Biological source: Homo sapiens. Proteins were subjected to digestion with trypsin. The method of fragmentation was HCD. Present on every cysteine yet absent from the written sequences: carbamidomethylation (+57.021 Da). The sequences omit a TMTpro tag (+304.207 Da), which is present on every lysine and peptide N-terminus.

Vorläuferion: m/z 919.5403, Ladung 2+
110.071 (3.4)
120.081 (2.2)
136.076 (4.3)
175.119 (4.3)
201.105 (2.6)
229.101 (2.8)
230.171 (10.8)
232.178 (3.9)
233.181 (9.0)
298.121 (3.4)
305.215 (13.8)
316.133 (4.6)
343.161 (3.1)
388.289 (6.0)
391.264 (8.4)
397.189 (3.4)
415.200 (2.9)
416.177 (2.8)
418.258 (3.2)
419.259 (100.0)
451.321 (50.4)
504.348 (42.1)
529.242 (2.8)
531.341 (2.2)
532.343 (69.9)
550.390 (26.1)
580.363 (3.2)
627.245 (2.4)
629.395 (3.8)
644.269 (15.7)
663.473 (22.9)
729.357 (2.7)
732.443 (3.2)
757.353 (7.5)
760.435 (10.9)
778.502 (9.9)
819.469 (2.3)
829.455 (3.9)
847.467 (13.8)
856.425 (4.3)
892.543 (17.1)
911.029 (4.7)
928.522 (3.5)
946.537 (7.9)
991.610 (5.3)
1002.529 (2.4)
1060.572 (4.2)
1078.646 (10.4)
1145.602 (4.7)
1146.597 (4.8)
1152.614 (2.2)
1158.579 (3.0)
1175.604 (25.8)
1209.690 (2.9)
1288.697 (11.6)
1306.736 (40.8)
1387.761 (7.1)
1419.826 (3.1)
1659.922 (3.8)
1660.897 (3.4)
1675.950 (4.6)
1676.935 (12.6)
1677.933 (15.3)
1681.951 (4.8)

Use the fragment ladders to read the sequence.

Neutral mass 1837.066 Da (precursor m/z 919.5403, 2+).

Beginning at water plus a proton (19.018), read the y ions from the C-terminus:
y1 451.321: +432.303 = K(+304.21)
y2 550.390: +99.069 = V
y3 663.473: +113.083 = L/I
y4 778.502: +115.029 = D
y5 892.543: +114.041 = N
y6 991.610: +99.067 = V
y7 1078.646: +87.036 = S
y8 1209.690: +131.044 = M
y9 1306.736: +97.046 = P
y10 1419.826: +113.090 = L/I
Going from the last y ion to the whole peptide (MH+): 418.25 = N with the terminal +304.21

The b series is read from the N-terminus and starts from a proton (1.007):
b1 419.259: +418.252 = N with the terminal +304.21
b2 532.343: +113.084 = L/I
b3 629.395: +97.052 = P
b4 760.435: +131.040 = M
b5 847.467: +87.032 = S
b6 946.537: +99.070 = V
b7 1060.572: +114.035 = N
b8 1175.604: +115.032 = D
b9 1288.697: +113.093 = L/I
b10 1387.761: +99.064 = V
Gap between the last b ion and the whole peptide (MH+, less water): 432.30 = K(+304.21)

The spectrum matches NIPMSVNDIVK, whose calculated mass is 1837.063 Da. These steps cannot tell L from I.

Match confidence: 0.99
Explained peaks:
201.105  internal-PM-CO
229.101  internal-PM
298.121  internal-PMS-H2O
305.215  tag ion
316.133  internal-PMS
343.161  internal-NDI
391.264  a1
415.200  internal-PMSV
416.177  internal-SVND
419.259  b1
451.321  y1
504.348  a2
529.242  internal-PMSVN
532.343  b2
550.390  y2
629.395  b3
644.269  internal-PMSVND
663.473  y3
732.443  a4
760.435  b4
778.502  y4
819.469  a5
829.455  b5-H2O
847.467  b5
892.543  y5
911.029  precursor-NH3(2+)
928.522  b6-H2O
946.537  b6
991.610  y6
1060.572  b7
1078.646  y7
1158.579  b8-NH3
1175.604  b8
1209.690  y8
1288.697  b9
1306.736  y9
1387.761  b10
1419.826  y10